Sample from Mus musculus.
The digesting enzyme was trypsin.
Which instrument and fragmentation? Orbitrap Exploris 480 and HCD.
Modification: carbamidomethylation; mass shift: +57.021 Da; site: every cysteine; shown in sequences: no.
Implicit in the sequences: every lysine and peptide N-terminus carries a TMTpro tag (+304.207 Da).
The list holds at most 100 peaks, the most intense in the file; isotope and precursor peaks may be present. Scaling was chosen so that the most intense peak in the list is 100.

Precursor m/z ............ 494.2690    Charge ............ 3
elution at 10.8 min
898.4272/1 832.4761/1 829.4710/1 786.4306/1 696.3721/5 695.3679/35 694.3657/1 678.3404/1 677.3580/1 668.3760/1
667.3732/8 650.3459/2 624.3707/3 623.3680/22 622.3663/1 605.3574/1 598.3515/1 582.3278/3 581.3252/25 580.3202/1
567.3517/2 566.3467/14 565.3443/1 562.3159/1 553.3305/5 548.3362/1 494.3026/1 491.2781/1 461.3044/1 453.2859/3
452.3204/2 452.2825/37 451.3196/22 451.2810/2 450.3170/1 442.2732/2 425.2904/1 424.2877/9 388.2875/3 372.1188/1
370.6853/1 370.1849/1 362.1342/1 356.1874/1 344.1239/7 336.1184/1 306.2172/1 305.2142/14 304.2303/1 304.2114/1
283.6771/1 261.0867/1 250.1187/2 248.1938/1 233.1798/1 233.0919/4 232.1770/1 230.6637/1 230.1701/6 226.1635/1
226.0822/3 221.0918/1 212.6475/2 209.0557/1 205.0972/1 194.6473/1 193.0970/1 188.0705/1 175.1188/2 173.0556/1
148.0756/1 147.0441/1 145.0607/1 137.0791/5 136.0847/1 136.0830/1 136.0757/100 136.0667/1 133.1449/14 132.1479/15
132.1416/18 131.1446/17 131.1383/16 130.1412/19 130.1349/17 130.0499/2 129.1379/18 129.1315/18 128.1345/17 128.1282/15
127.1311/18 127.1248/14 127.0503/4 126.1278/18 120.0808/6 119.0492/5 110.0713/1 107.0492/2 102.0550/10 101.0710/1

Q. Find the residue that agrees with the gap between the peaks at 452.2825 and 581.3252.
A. The residue matching the gap of 129.0427 is glutamate (E), residue mass 129.0426.

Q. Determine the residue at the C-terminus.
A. Residue: lysine (K).

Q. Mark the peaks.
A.
* 451.3196 = y1 +K
* 226.1635 = y1^2+
* 566.3467 = y2 +D
* 283.6771 = y2^2+
* 623.3680 = y3 +G
* 786.4306 = y4 +Y
* 452.2825 = b1 +F
* 581.3252 = b2 +E
* 695.3679 = b3 +N
* 548.3362 = y2-H2O
* 605.3574 = y3-H2O
* 677.3580 = b3-H2O
* 678.3404 = b3-NH3
* 898.4272 = b5-NH3
* 424.2877 = a1
* 553.3305 = a2
* 667.3732 = a3
* 145.0607 = GD-CO internal
* 173.0556 = GD internal
* 193.0970 = YG-CO internal
* 221.0918 = YG internal
* 336.1184 = YGD internal
* 102.0550 = imm. E
* 120.0808 = imm. F
* 136.0757 = imm. Y
* 305.2142 = cleaved tag
* 126.1278 = reporter
* 127.1248 = reporter
* 127.1311 = reporter
* 128.1282 = reporter
* 128.1345 = reporter
* 129.1315 = reporter
* 129.1379 = reporter
* 130.1349 = reporter
* 130.1412 = reporter
* 131.1383 = reporter
* 131.1446 = reporter
* 132.1416 = reporter
* 132.1479 = reporter
* 133.1449 = reporter
* 137.0791 = imm. Y M+1
* 306.2172 = cleaved tag M+1
* 425.2904 = a1 M+1
* 452.3204 = y1 M+1
* 453.2859 = b1 M+1
* 567.3517 = y2 M+1
* 582.3278 = b2 M+1
* 624.3707 = y3 M+1
* 668.3760 = a3 M+1
* 696.3721 = b3 M+1

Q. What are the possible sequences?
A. FENYGDK
Est. probability: 0.95

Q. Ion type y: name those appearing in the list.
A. y1, y2, y3 and y4.

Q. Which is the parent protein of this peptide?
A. Heterogeneous nuclear ribonucleoprotein U-like protein 1 (Hnrnpul1, Q8VDM6), residues 317 to 323.